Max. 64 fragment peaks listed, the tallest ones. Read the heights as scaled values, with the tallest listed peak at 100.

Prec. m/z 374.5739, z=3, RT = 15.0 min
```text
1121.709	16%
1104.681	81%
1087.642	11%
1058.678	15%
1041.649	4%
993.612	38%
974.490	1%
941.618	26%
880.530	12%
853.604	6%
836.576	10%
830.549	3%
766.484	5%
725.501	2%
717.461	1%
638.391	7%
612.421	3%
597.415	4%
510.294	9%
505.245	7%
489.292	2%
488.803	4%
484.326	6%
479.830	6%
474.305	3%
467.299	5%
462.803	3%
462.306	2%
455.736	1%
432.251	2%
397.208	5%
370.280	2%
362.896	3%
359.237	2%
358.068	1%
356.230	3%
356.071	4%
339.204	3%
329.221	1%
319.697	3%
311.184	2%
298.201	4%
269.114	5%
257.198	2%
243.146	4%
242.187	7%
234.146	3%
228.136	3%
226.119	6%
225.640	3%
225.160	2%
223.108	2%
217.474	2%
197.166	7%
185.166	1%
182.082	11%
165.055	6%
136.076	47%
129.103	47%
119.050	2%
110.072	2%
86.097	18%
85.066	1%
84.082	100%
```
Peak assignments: 84.082: Imm-K-NH3; 136.076: Imm-Y; 993.612: y8; 86.097: Imm-L/I; 1121.709: p; 880.530: y7; 182.082: y1; 836.576: b7-NH3; 510.294: y4; 242.187: b2; 638.391: y5; 853.604: b7; 484.326: b4; 269.114: y2; 766.484: y6; 397.208: y3; 467.299: b4-NH3; 298.201: b5-NH3^2; 339.204: b3-NH3; 356.230: b3; 612.421: b5; 319.697: y5^2; 725.501: b6; 225.160: b2-NH3; 462.306: b8-NH3^2; 370.280: int(KKL); 311.184: y5-NH3^2; 432.251: y7-NH3^2; 329.221: int(LKS)
Potential peptides:
#1 KLNKKLKSY 99%
Modifications: none
Chemical formula: C52H92N14O13
Calculated monoisotopic mass: 1120.6968 Da
Matched intensity: 55%
Backbone bonds with an ion: 8 of 8
Residues whose order the peaks leave open: none

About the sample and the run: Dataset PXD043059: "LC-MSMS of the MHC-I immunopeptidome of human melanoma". Biological source: Homo sapiens. Sample details: extract: MHC class I immunoprecipitated peptides. Peptides analyzed as is, no protease digest. Instrument = orbitrap.